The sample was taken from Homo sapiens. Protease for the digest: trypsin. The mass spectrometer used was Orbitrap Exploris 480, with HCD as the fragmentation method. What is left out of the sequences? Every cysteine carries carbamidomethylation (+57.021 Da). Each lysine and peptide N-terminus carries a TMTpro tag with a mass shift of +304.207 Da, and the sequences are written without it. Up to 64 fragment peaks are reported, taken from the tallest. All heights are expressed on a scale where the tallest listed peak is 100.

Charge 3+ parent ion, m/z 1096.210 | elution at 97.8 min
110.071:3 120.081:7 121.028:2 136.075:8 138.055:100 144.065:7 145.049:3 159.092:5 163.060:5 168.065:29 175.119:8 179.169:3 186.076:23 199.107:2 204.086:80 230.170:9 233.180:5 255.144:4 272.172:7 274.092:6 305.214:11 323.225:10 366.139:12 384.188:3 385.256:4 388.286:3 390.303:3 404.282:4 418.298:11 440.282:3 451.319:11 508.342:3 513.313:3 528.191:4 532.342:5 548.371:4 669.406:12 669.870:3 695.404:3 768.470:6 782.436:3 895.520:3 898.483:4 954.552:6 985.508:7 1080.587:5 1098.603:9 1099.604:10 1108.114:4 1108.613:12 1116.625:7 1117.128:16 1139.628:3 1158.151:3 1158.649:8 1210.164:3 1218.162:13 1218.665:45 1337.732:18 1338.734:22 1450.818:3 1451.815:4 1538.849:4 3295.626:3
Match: LNYSLPTGQWVGVQLPR, glycosylated (about 1054 Da of glycan, composition uncertain), 90%
Measured neutral mass: 3285.608 Da
Ions assigned: {"Imm-Y": 136.075, "ox HexNAc fragment": 138.055, "ox HexNAc fragment": 144.065, "Imm-W": 159.092, "ox HexNAc-2H2O": 168.065, "y1": 175.119, "ox HexNAc-H2O": 186.076, "int PT": 199.107, "ox HexNAc": 204.086, "y2-NH3": 255.144, "y2": 272.172, "intact tag": 305.214, "ox HexHexNAc": 366.139, "int PTGQ": 384.188, "y3": 385.256, "a1": 390.303, "b1": 418.298, "y4": 513.313, "ox Hex2HexNAc": 528.191, "b2": 532.342, "y6": 669.406, "b3": 695.404, "y7": 768.470, "b4": 782.436, "b5": 895.520, "y8": 954.552, "Y0 2+": 1116.625, "Y0 2+ isotope": 1117.128, "y10": 1139.628, "Y1 2+": 1218.162, "y12": 1337.732, "y12 isotope": 1338.734, "y13": 1450.818, "y13 isotope": 1451.815}